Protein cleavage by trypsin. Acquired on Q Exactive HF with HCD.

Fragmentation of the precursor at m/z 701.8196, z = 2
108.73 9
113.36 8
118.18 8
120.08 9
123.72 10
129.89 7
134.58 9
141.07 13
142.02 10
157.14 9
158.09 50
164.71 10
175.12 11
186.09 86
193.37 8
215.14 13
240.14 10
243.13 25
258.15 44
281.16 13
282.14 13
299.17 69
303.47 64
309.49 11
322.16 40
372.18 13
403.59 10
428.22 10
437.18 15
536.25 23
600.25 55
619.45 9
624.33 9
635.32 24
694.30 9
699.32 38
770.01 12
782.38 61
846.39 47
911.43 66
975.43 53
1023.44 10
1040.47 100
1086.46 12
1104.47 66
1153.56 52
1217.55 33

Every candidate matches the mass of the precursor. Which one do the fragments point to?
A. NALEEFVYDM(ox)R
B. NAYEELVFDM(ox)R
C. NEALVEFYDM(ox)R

Candidate A. Ion matches (b and y): 12 for A, 5 for B and 6 for C.

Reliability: 99%
Ions assigned: 120.08: imm. F, 158.09: a2, 175.12: y1, 186.09: b2, 215.14: internal LE-CO, 243.13: internal LE, 258.15: y2-CH4SO, 281.16: b3-H2O, 282.14: b3-NH3, 299.17: b3, 322.16: y2, 372.18: internal LEE, 428.22: b4, 437.18: y3, 536.25: y4-CH4SO, 600.25: y4, 635.32: y5-CH4SO, 699.32: y5, 782.38: y6-CH4SO, 846.39: y6, 911.43: y7-CH4SO, 975.43: y7, 1040.47: y8-CH4SO, 1086.46: y8-H2O, 1104.47: y8, 1153.56: y9-CH4SO, 1217.55: y9